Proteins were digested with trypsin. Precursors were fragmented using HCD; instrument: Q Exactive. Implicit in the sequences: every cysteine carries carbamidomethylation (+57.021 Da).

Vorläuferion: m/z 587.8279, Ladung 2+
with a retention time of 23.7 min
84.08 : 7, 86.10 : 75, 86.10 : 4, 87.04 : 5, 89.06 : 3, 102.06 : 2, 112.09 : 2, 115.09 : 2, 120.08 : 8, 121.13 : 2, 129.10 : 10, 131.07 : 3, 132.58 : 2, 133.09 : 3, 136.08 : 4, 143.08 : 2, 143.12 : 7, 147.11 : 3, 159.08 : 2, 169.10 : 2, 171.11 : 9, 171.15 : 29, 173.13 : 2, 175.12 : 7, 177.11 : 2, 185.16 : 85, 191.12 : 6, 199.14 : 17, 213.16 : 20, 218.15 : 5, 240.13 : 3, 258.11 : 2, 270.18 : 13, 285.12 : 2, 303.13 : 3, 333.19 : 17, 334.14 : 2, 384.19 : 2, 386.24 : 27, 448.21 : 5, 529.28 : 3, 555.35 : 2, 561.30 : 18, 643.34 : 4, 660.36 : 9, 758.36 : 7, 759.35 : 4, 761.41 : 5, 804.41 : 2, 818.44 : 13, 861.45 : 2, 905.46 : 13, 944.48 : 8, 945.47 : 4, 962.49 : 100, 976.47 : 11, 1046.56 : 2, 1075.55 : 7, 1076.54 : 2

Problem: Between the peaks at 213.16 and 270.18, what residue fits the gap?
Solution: Gap: 57.02 | Match: glycine (G) | Residue mass: 57.02

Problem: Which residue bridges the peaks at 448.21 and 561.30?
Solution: A difference of 113.09 is observed; it matches leucine or isoleucine (L/I), residue mass 113.08.

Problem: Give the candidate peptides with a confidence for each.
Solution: VIGSGTVLDSAR
Posterior probability: 0.99
Other candidates: none found

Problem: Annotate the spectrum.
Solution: 86.10 (Imm-L/I), 112.09 (Imm-R-NH3), 143.12 (int. IG-CO), 159.08 (int. GT), 171.11 (int. IG), 175.12 (y1), 185.16 (a2), 213.16 (b2), 270.18 (b3), 303.13 (int. GSGT), 333.19 (y3), 448.21 (y4), 529.28 (y11-H2O 2+), 561.30 (y5), 643.34 (y6-NH3), 660.36 (y6), 761.41 (y7), 818.44 (y8), 905.46 (y9), 944.48 (y10-H2O), 945.47 (y10-NH3), 962.49 (y10)

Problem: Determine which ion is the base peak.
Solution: That peak, m/z 962.49, is y10: the last 10 residues (GSGTVLDSAR), charge 1+.

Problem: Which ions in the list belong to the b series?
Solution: b2 and b3.

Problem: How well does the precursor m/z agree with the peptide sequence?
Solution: Error +5.0 ppm vs. calculated m/z 587.8250.

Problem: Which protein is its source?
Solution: L-lactate dehydrogenase (ldh, E6MHG5, Pseudoramibacter alactolyticus), residues 143 to 154.